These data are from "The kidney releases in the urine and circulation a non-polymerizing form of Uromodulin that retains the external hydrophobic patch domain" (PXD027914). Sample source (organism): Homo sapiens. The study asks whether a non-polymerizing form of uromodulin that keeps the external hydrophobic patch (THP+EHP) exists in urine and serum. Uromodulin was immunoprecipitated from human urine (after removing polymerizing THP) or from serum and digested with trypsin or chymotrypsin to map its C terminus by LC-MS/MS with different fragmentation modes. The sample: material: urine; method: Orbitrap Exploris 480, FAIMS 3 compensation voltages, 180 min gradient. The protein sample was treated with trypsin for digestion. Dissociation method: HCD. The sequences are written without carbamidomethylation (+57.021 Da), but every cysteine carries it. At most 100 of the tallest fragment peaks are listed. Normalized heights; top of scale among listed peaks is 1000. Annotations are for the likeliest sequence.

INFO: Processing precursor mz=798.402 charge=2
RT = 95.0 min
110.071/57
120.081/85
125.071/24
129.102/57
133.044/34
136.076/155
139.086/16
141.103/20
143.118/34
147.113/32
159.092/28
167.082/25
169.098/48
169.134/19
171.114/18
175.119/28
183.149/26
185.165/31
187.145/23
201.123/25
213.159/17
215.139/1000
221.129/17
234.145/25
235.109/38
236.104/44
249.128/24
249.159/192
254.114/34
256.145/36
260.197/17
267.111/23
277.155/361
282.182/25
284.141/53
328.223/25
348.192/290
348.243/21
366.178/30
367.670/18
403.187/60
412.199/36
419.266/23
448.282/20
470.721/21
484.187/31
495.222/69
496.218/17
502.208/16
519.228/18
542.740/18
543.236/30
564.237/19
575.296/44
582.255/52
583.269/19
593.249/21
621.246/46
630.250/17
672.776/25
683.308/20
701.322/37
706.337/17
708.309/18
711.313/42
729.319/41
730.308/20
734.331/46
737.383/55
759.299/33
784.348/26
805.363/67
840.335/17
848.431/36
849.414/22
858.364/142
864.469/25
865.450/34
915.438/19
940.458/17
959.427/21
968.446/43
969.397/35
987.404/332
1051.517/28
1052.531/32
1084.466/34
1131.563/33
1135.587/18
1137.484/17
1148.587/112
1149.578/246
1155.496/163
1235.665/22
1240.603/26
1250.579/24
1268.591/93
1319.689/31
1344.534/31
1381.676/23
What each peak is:
* 215.139 = y(2)
* 328.223 = y(3)
* 366.178 = b(3)
* 495.222 = b(4)
* 582.255 = b(5)
* 729.319 = b(6)
* 858.364 = b(7)
* 987.404 = b(8)
* 1084.466 = b(9)
* 542.740 = b(9)^2+
* 1155.496 = b(10)
* 1268.591 = b(11)
* 1381.676 = b(12)
* 564.237 = b(5)-18
* 711.313 = b(6)-18
* 969.397 = b(8)-18
* 1137.484 = b(10)-18
* 1250.579 = b(11)-18
* 201.123 = a(2)
* 141.103 = int. PA-28
* 169.098 = int. PA
* 235.109 = int. SF
* 267.111 = int. EH
* 282.182 = int. PAL
* 110.071 = imm. H
* 120.081 = imm. F
Ranked matches:
#1 VEHESFEEPALIPV - 99%
Formula: C73H110N16O24
Calculated mass: 1594.7879 Da
Explained intensity: 43%
Backbone bonds with an ion: 10 of 13
Protein: Nectin-2 (NECTIN2, Q92692)
Observed mass: 1594.789 Da
Specificity: one end was not made by the enzyme
Order not fixed by the main ion series: V1-H3, P13-V14